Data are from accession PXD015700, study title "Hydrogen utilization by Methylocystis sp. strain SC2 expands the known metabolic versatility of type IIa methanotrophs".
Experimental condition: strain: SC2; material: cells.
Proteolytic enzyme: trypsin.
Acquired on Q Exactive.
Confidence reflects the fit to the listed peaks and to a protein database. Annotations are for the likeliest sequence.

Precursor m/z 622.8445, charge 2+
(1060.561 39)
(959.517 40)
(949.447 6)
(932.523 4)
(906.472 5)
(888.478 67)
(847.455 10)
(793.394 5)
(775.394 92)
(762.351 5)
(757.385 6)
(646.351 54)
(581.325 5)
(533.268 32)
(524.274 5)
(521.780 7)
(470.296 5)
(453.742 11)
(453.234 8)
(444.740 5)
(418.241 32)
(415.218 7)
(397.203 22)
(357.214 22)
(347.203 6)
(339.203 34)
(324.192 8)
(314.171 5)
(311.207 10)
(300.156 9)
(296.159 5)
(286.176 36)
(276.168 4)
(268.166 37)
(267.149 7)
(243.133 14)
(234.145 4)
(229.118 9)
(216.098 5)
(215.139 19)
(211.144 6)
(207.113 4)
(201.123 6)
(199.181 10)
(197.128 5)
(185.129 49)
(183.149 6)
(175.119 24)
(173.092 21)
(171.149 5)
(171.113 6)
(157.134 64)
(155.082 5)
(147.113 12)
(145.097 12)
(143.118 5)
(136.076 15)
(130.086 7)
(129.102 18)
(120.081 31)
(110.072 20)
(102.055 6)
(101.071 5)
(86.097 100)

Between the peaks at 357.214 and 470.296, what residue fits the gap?
A difference of 113.082 is observed; it matches leucine or isoleucine (L/I), residue mass 113.084.

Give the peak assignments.
* 175.12 = y1 +R
* 276.17 = y2 +T
* 347.20 = y3 +A
* 418.24 = y4 +A
* 533.27 = y5 +D
* 646.35 = y6 +I
* 775.39 = y7 +E
* 888.48 = y8 +L
* 444.74 = y8^2+
* 959.52 = y9 +A
* 1060.56 = y10 +T
* 185.13 = b2 +AL
* 286.18 = b3 +T
* 357.21 = b4 +A
* 470.30 = b5 +L
* 757.39 = y7-18
* 521.78 = y10-18^2+
* 268.17 = b3-18
* 339.20 = b4-18
* 581.33 = b6-18
* 157.13 = a2
* 145.10 = int TA-28
* 155.08 = int TA-18
* 173.09 = int TA
* 197.13 = int LT-18
* 201.12 = int ID-28
* 215.14 = int LT
* 229.12 = int ID
* 243.13 = int LE
* 296.16 = int ALE-18
* 300.16 = int IDA
* 314.17 = int ALE
* 415.22 = int TALE
* 86.10 = L/I immonium
* 102.06 = E immonium

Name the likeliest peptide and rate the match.
- ALTALEIDAATR, confident

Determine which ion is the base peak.
m/z 86.097 is L/I immonium: the immonium ion of leucine or isoleucine.

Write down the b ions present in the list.
b2, b3, b4 and b5.

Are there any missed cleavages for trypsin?
It has none.